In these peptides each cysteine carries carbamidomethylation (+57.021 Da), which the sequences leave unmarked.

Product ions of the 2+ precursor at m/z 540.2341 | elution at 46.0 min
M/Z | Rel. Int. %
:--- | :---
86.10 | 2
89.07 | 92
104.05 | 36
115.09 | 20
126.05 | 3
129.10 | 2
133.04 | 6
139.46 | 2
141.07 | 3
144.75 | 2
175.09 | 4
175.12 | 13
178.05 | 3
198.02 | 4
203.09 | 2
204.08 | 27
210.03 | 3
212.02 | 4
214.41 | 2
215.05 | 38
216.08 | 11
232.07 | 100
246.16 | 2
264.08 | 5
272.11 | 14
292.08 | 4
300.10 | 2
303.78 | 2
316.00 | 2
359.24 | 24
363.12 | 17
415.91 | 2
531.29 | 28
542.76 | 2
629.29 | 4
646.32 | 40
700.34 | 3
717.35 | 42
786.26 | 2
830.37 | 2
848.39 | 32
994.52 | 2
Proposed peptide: ACMAN[+0.9840]GDLAR (0.99)
Mods: deamidation on N5
Calculated mass: 1078.4536 Da
Error: +0.1 ppm
Intensity explained: 64%
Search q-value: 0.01
Stretches of unproven order: A1-C2, G6-D7
Explained peaks:
- 86.10: imm(L/I)
- 104.05: imm(M)
- 133.04: imm(C(cam))
- 175.09: internal MA-CO
- 175.12: y1+
- 203.09: internal MA
- 204.08: a2+
- 232.07: b2+
- 246.16: y2+
- 264.08: internal CM-CO
- 292.08: internal CM
- 359.24: y3+
- 363.12: b3+
- 531.29: y5+
- 629.29: y6-NH3+
- 646.32: y6+
- 717.35: y7+
- 848.39: y8+

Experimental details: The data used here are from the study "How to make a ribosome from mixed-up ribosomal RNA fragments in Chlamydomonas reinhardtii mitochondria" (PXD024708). The biological source of the sample is Chlamydomonas reinhardtii. Proteolytic enzyme: trypsin. Data were collected on Q Exactive.